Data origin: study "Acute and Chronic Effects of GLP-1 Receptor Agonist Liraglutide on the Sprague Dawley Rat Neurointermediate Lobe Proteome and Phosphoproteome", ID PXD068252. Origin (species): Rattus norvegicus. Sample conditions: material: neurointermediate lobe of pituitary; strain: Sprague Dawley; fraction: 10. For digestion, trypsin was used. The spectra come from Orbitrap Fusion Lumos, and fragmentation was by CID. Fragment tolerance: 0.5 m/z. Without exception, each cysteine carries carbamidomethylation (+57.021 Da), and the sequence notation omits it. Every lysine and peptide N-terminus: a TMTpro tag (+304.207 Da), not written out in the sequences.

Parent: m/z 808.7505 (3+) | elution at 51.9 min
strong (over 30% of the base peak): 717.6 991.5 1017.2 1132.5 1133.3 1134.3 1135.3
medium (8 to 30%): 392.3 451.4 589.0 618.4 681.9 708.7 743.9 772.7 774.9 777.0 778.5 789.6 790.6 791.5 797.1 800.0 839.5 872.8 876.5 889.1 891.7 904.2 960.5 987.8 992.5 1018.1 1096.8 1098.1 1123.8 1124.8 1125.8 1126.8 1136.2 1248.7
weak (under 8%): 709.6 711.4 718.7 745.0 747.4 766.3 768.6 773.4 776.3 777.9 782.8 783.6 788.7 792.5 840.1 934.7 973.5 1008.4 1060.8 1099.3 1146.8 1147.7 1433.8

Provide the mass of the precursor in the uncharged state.
Taking the proton mass 1.00728 off the m/z and then multiplying by 3 gives 2423.230 Da.

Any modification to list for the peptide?
No, none.

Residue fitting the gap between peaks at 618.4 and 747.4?
The interval measures 129.0 and matches glutamate (E), residue mass 129.0.

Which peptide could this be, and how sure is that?
SPEEEDQEACRPLQK [0.99]

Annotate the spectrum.
392.3	b1
451.4	y1
589.0	y7++
618.4	b3
717.6	y9++
747.4	b4
774.9	y10++
789.6	y4
839.5	y11++
876.5	b5
904.2	y12++
973.5	b6-H2O
987.8	b14++
991.5	b6
992.5	b6 isotope
1017.2	y14++
1248.7	b8
1433.8	y9

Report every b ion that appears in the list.
b1, b3, b4, b5, b6, b8 and b14.

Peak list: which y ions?
y1, y4, y7, y9, y10, y11, y12 and y14.